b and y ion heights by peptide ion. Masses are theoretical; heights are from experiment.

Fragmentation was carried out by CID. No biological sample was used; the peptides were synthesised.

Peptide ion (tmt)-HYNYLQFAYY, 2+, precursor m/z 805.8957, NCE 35
345.145 (5.0) y(2); 460.745 (2.0) b(5)^2+; 524.774 (30.0) b(6)^2+;
563.250 (3.0) y(4); 598.309 (58.0) b(7)^2+; 633.827 (100.0) b(8)^2+;
644.335 (2.0) b(3); 691.309 (2.0) y(5); 715.359 (41.0) b(9)^2+;
920.483 (9.0) b(5); 1048.541 (11.0) b(6); 1195.610 (6.0) b(7);
1266.647 (10.0) b(8)

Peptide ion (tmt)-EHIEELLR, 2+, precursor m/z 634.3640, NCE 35
288.203 (69.0) y(2); 330.190 (2.0) y(5)^2+; 359.213 (48.0) b(1);
369.703 (11.0) b(4)^2+; 401.287 (54.0) y(3); 434.224 (100.0) b(5)^2+;
455.261 (12.0) y(7)^2+; 490.766 (52.0) b(6)^2+; 496.272 (47.0) b(2);
530.330 (71.0) y(4); 547.308 (5.0) b(7)^2+; 609.356 (26.0) b(3);
659.372 (21.0) y(5); 738.398 (78.0) b(4); 772.456 (30.0) y(6);
867.441 (83.0) b(5); 909.515 (91.0) y(7); 980.525 (75.0) b(6);
1093.609 (50.0) b(7)

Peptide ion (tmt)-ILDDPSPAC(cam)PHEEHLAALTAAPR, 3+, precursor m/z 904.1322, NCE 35
272.172 (2.0) y(2); 343.254 (7.0) b(1); 414.246 (4.0) y(4);
456.338 (3.0) b(2); 510.801 (2.0) y(10)^2+; 515.294 (7.0) y(5);
571.365 (24.0) b(3); 628.378 (6.0) y(6); 639.844 (2.0) y(12)^2+;
686.392 (85.0) b(4); 699.415 (11.0) y(7); 708.373 (7.0) y(13)^2+;
716.858 (9.0) b(11)^2+; 756.900 (29.0) y(14)^2+; 770.452 (25.0) y(8);
781.380 (11.0) b(12)^2+; 783.445 (1.0) b(5); 836.915 (5.0) y(15)^2+;
845.901 (17.0) b(13)^2+; 870.477 (16.0) b(6); 872.433 (23.0) y(16)^2+;
883.536 (29.0) y(9); 914.430 (8.0) b(14)^2+; 920.960 (21.0) y(17)^2+;
964.476 (5.0) y(18)^2+; 967.530 (2.0) b(7); 970.972 (8.0) b(15)^2+;
1006.491 (8.0) b(16)^2+; 1013.002 (100.0) y(19)^2+; 1020.595 (11.0) y(10);
1038.567 (6.0) b(8); 1042.009 (5.0) b(17)^2+; 1070.516 (19.0) y(20)^2+;
1098.552 (6.0) b(18)^2+; 1128.029 (7.0) y(21)^2+; 1149.637 (15.0) y(11);
1184.594 (10.0) b(20)^2+; 1198.598 (12.0) b(9); 1220.112 (4.0) b(21)^2+;
1268.639 (7.0) b(22)^2+; 1278.680 (18.0) y(12); 1415.739 (2.0) y(13);
1512.792 (10.0) y(14); 1840.912 (1.0) y(17)

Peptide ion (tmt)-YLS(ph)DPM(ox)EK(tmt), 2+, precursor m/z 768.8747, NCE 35
376.276 (9.0) y(1); 393.234 (9.0) b(1); 505.318 (4.0) y(2);
506.318 (11.0) b(2); 749.406 (100.0) y(4); 788.343 (52.0) b(4);
864.433 (19.0) y(5); 1031.432 (5.0) y(6); 1032.431 (2.0) b(6);
1144.516 (1.0) y(7); 1161.474 (3.0) b(7)

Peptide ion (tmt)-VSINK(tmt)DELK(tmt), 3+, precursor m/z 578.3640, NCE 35
188.642 (1.0) y(1)^2+; 329.239 (12.0) b(1); 376.276 (15.0) y(1);
416.271 (6.0) b(2); 489.360 (20.0) y(2); 500.831 (12.0) b(5)^2+;
529.355 (5.0) b(3); 545.847 (11.0) y(5)^2+; 558.345 (100.0) b(6)^2+;
602.869 (13.0) y(6)^2+; 618.402 (40.0) y(3); 622.866 (28.0) b(7)^2+;
643.398 (4.0) b(4); 659.411 (10.0) y(7)^2+; 679.408 (12.0) b(8)^2+;
702.927 (49.0) y(8)^2+; 733.429 (7.0) y(4); 1090.687 (1.0) y(5);
1115.682 (2.0) b(6)

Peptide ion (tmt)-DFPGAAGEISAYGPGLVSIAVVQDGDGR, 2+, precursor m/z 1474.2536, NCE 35
492.266 (19.0) b(2); 519.216 (4.0) y(5); 589.318 (5.0) b(3);
646.340 (14.0) b(4); 647.274 (11.0) y(6); 717.377 (30.0) b(5);
746.343 (24.0) y(7); 770.410 (4.0) y(16)^2+; 788.414 (29.0) b(6);
845.435 (37.0) b(7); 887.460 (2.0) y(18)^2+; 916.448 (45.0) y(9);
930.976 (2.0) y(19)^2+; 974.478 (82.0) b(8); 987.518 (3.0) y(20)^2+;
1029.532 (18.0) y(10); 1052.039 (2.0) y(21)^2+; 1080.550 (5.0) y(22)^2+;
1087.562 (58.0) b(9); 1116.069 (4.0) y(23)^2+; 1116.564 (60.0) y(11);
1151.587 (5.0) y(24)^2+; 1174.594 (45.0) b(10); 1180.098 (4.0) y(25)^2+;
1215.633 (35.0) y(12); 1228.624 (25.0) y(26)^2+; 1245.631 (52.0) b(11);
1302.159 (7.0) y(27)^2+; 1328.717 (16.0) y(13); 1385.738 (15.0) y(14);
1408.695 (92.0) b(12); 1482.791 (25.0) y(15); 1539.812 (100.0) y(16);
1562.769 (2.0) b(14); 1619.790 (11.0) b(15); 1702.876 (48.0) y(17);
1732.874 (27.0) b(16); 1773.913 (28.0) y(18); 1831.943 (38.0) b(17);
1860.945 (55.0) y(19); 1918.975 (12.0) b(18); 1974.029 (26.0) y(20)

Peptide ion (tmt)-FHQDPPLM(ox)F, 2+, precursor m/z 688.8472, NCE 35
313.122 (6.0) y(2); 379.195 (2.0) b(4)^2+; 427.722 (6.0) b(5)^2+;
476.248 (2.0) b(6)^2+; 514.298 (5.0) b(2); 523.258 (6.0) y(4);
532.790 (22.0) b(7)^2+; 606.308 (74.0) b(8)^2+; 620.311 (76.0) y(5);
642.356 (8.0) b(3); 735.338 (3.0) y(6); 757.383 (100.0) b(4);
854.436 (6.0) b(5); 863.397 (1.0) y(7); 1064.573 (14.0) b(7)

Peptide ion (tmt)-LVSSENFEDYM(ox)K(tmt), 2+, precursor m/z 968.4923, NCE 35
343.254 (31.0) b(1); 376.276 (38.0) y(1); 442.323 (33.0) b(2);
523.311 (6.0) y(2); 529.355 (20.0) b(3); 596.281 (1.0) y(7)^2+;
616.387 (12.0) b(4); 660.803 (1.0) y(8)^2+; 686.374 (67.0) y(3);
745.429 (34.0) b(5); 747.835 (5.0) y(10)^2+; 797.369 (1.0) y(11)^2+;
801.401 (13.0) y(4); 859.472 (27.0) b(6); 930.444 (13.0) y(5);
1006.541 (14.0) b(7); 1077.512 (9.0) y(6); 1135.583 (29.0) b(8);
1191.555 (14.0) y(7); 1250.610 (100.0) b(9); 1320.598 (5.0) y(8);
1407.630 (7.0) y(9); 1413.674 (11.0) b(10); 1494.662 (22.0) y(10);
1560.709 (15.0) b(11); 1593.730 (13.0) y(11)

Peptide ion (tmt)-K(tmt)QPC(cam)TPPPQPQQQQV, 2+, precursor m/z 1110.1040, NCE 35
587.428 (11.0) b(1); 715.487 (26.0) b(2); 727.373 (32.0) y(6);
746.921 (7.0) b(9)^2+; 859.477 (5.0) b(11)^2+; 923.506 (12.0) b(12)^2+;
952.485 (9.0) y(8); 972.570 (7.0) b(4); 987.535 (20.0) b(13)^2+;
1049.537 (17.0) y(9); 1051.564 (28.0) b(14)^2+; 1073.618 (100.0) b(5);
1146.590 (92.0) y(10); 1170.671 (3.0) b(6); 1247.638 (5.0) y(11);
1267.723 (2.0) b(7); 1492.835 (60.0) b(9); 1504.721 (11.0) y(13);
1632.780 (1.0) y(14); 1717.946 (3.0) b(11); 1846.005 (2.0) b(12)

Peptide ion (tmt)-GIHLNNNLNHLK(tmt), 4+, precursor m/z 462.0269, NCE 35
245.184 (1.5) y(2)^2+; 269.171 (36.9) b(3)^2+; 287.192 (1.5) b(1);
313.713 (16.9) y(3)^2+; 325.713 (15.4) b(4)^2+; 370.734 (6.2) y(4)^2+;
376.276 (100.0) y(1); 382.734 (18.5) b(5)^2+; 399.230 (1.5) y(8)^3+;
400.276 (26.1) b(2); 427.276 (3.1) y(5)^2+; 436.924 (20.0) y(9)^3+;
439.756 (7.7) b(6)^2+; 482.611 (6.2) y(10)^3+; 484.298 (3.1) y(6)^2+;
489.360 (53.9) y(2); 490.611 (40.0) b(11)^3+; 496.777 (23.1) b(7)^2+;
537.335 (52.3) b(3); 541.319 (23.1) y(7)^2+; 553.319 (30.8) b(8)^2+;
598.341 (58.4) y(8)^2+; 610.341 (80.0) b(9)^2+; 626.419 (7.7) y(3);
650.419 (3.1) b(4); 654.883 (26.1) y(9)^2+; 678.870 (27.7) b(10)^2+;
740.462 (3.1) y(4)

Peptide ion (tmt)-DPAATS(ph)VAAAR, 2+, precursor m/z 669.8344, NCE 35
246.156 (5.0) y(2); 317.193 (7.0) y(3); 345.197 (100.0) b(1);
388.230 (13.0) y(4); 442.250 (3.0) b(2); 487.299 (36.0) y(5);
497.740 (3.0) y(10)^2+; 513.287 (8.0) b(3); 584.324 (14.0) b(4);
654.297 (7.0) y(6); 685.372 (5.0) b(5); 755.345 (16.0) y(7);
826.382 (4.0) y(8); 852.370 (12.0) b(6); 897.419 (26.0) y(9);
951.439 (2.0) b(7); 994.472 (61.0) y(10); 1022.476 (8.0) b(8);
1093.513 (6.0) b(9); 1164.550 (10.0) b(10)